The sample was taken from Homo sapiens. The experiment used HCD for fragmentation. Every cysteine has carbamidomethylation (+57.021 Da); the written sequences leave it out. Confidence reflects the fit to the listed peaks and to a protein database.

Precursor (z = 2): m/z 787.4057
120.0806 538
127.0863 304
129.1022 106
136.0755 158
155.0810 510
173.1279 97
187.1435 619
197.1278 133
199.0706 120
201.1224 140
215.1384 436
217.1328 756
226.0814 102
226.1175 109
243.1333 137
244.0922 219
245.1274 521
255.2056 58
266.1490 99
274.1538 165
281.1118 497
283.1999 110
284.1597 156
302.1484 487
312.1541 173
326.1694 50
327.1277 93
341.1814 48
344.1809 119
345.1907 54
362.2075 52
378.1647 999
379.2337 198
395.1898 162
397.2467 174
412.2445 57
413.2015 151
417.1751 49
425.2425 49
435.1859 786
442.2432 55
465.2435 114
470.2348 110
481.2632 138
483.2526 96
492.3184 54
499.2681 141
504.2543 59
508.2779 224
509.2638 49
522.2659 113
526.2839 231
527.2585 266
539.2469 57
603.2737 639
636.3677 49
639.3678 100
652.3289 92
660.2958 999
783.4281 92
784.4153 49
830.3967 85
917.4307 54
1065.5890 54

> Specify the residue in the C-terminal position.
D, that is, aspartate.

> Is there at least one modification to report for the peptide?
The answer is no.

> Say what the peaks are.
281.1118 (y2 +FD); 378.1647 (y3 +P); 435.1859 (y4 +G); 603.2737 (y6 +PA); 660.2958 (y7 +G); 830.3967 (y9 +GL); 917.4307 (y10 +S); 215.1384 (b2 +TL); 344.1809 (b3 +E); 417.1751 (y4-H2O); 197.1278 (b2-H2O); 326.1694 (b3-H2O); 413.2015 (b4-H2O); 526.2839 (b5-H2O); 639.3678 (b6-H2O); 783.4281 (b8-H2O); 187.1435 (a2); 127.0863 (int. GP-CO); 155.0810 (int. GP); 173.1279 (int. SL-CO); 201.1224 (int. SL); 217.1328 (int. PF-CO); 226.1175 (int. GPA); 243.1333 (int. LE); 245.1274 (int. PF); 302.1484 (int. GPF); 470.2348 (int. PAGPF); 120.0806 (F immonium)

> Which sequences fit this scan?
TLESLLSGLGPAGPFD
Certainty: very high
Alternative assignments: n/a